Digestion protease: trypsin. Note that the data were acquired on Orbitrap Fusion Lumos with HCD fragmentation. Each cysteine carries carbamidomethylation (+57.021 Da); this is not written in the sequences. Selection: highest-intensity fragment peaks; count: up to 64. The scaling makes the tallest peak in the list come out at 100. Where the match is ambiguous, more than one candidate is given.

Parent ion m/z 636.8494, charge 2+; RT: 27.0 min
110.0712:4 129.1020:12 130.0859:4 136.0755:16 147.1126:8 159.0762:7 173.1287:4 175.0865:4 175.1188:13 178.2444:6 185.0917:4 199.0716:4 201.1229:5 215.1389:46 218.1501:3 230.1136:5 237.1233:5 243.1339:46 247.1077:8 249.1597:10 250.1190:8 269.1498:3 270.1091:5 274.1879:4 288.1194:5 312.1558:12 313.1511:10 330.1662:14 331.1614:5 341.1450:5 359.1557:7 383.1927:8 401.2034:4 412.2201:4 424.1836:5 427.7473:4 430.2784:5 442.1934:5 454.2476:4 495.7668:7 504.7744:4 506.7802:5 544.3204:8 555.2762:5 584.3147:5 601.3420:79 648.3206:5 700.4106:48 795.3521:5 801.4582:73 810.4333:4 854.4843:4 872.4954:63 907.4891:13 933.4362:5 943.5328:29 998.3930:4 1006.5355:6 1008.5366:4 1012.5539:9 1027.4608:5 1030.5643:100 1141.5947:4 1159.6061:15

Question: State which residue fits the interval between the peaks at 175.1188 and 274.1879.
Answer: The observed gap, 99.0691, agrees with the residue mass of valine (V), 99.0684.

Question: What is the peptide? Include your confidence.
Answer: IESAATVGNGVVR
ID confidence: confident

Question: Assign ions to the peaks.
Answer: 175.1188: y1; 274.1879: y2; 430.2784: y4; 544.3204: y5; 601.3420: y6; 700.4106: y7; 801.4582: y8; 872.4954: y9; 943.5328: y10; 1030.5643: y11; 1159.6061: y12; 243.1339: b2; 330.1662: b3; 401.2034: b4; 584.3147: y6-NH3; 854.4843: y9-H2O; 427.7473: y9-H2O²⁺; 1012.5539: y11-H2O; 506.7802: y11-H2O²⁺; 1141.5947: y12-H2O; 312.1558: b3-H2O; 383.1927: b4-H2O; 555.2762: b6-H2O; 215.1389: a2; 159.0762: internal SA; 173.1287: internal TV-CO; 201.1229: internal TV; 230.1136: internal SAA; 270.1091: internal ESA-H2O; 288.1194: internal ESA; 331.1614: internal SAAT; 359.1557: internal ESAA